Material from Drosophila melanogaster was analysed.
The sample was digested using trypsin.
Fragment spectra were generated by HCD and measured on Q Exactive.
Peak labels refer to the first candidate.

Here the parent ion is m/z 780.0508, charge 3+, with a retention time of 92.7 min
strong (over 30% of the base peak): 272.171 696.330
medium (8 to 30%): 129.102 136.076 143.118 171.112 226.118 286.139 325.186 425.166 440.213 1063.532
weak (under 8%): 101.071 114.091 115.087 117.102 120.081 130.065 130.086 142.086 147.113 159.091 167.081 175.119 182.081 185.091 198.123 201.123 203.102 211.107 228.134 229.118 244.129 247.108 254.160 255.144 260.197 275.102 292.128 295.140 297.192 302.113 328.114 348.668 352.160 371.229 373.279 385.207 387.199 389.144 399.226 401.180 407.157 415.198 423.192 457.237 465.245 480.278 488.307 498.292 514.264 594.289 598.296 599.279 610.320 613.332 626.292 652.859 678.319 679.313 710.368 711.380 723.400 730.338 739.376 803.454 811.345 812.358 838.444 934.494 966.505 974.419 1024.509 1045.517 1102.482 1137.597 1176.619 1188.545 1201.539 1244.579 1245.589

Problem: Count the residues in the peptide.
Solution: It has 20 residues.

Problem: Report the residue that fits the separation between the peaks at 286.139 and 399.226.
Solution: The interval measures 113.087 and matches leucine or isoleucine (L/I), residue mass 113.084.

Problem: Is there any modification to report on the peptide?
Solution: Negative.

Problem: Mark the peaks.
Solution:
ion	m/z
y1	175.119
y2	272.171
y3	387.199
y5	599.279
y6	696.330
y6 2+	348.668
y7	811.345
y8	974.419
y9	1102.482
y10	1201.539
b2	171.112
b3	286.139
b4	399.226
b7	723.400
b9	1024.509
b10	1137.597
y2-H2O	254.160
y2-NH3	255.144
y6-H2O	678.319
y6-NH3	679.313
a2	143.118
a4	371.229
int. PQ-CO	198.123
int. LD-CO	201.123
int. PQ	226.118
int. QV	228.134
int. LD	229.118
int. QY	292.128
int. DW	302.113
int. PQV	325.186
int. PDD	328.114
int. VDW	401.180
int. QYD	407.157
int. DWI	415.198
int. DPPD	425.166
int. PQVD	440.213
int. VDWI	514.264
int. PQVDW	626.292
int. PQVDWI	739.376
imm Q	101.071
imm Y	136.076
imm W	159.091

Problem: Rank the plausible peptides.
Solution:
#1 GLDIPQVDWIVQYDPPDDPR (high)

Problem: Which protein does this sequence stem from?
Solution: Probable ATP-dependent RNA helicase pitchoune (pit, Q9VD51), residues 496 to 515.